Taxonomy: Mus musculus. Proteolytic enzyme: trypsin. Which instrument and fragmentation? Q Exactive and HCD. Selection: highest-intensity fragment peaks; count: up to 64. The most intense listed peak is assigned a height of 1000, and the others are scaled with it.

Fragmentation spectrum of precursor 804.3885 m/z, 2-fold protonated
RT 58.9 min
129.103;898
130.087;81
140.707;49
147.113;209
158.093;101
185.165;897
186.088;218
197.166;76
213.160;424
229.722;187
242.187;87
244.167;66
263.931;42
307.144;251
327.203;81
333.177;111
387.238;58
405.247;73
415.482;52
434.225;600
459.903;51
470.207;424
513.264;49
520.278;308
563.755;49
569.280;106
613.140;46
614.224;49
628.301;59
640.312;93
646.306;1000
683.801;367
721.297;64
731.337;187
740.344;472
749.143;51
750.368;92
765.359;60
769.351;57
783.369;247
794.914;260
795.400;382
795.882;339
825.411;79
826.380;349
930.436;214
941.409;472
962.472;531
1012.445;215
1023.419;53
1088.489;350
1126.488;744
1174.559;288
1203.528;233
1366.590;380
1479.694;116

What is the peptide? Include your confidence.
1. KLYDSAFHPDTGEK (99%)

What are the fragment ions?
129.103 is y1-H2O, 130.087 is y1-NH3, 147.113 is y1, 242.187 is b2, 333.177 is y3, 387.238 is b3-H2O, 405.247 is b3, 434.225 is y4, 520.278 is b4, 628.301 is y6-H2O, 646.306 is y6, 683.801 is y12++, 731.337 is b13++, 740.344 is y13++, 765.359 is y7-H2O, 783.369 is y7, 795.882 is precursor-NH3++, 825.411 is b7, 930.436 is y8, 962.472 is b8, 1088.489 is y10, 1174.559 is b10, 1203.528 is y11, 1366.590 is y12, 1479.694 is y13

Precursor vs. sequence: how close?
From the calculated m/z, 804.3886, an error of -0.2 ppm follows.